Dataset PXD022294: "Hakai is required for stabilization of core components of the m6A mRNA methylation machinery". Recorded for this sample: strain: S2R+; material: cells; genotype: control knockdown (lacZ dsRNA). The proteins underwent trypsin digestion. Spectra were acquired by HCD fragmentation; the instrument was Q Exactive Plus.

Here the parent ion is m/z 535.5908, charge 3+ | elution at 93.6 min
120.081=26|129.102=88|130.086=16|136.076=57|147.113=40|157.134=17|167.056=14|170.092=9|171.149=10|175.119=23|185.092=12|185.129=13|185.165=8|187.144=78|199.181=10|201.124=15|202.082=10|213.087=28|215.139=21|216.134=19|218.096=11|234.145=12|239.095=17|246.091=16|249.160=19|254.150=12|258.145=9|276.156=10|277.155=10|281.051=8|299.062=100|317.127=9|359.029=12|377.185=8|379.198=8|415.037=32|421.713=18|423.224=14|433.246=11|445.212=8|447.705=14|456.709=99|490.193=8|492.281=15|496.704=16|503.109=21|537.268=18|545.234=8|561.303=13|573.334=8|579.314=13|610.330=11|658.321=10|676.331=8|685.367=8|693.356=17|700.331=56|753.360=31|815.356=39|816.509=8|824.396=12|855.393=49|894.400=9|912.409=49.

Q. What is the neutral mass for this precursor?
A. 1603.751 Da, obtained as 3 × (m/z − 1.00728).

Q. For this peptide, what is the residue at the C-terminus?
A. That is lysine (K).

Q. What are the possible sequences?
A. {"SKYLSNPDYNFEK": 0.99}

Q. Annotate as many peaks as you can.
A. [(456.709, "y7^2"), (129.102, "y1-H2O"), (136.076, "imm Y"), (700.331, "y5"), (912.409, "y7"), (147.113, "y1"), (815.356, "y6"), (120.081, "imm F"), (216.134, "b2"), (537.268, "y4"), (693.356, "b6"), (130.086, "y1-NH3"), (492.281, "b4"), (423.224, "y3"), (447.705, "y7-H2O^2"), (561.303, "b5-H2O"), (579.314, "b5"), (276.156, "y2"), (258.145, "y2-H2O"), (894.400, "y7-H2O"), (379.198, "b3"), (490.193, "int. NPDY"), (676.331, "b6-NH3")]

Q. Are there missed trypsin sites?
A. 1, C-terminal to K2.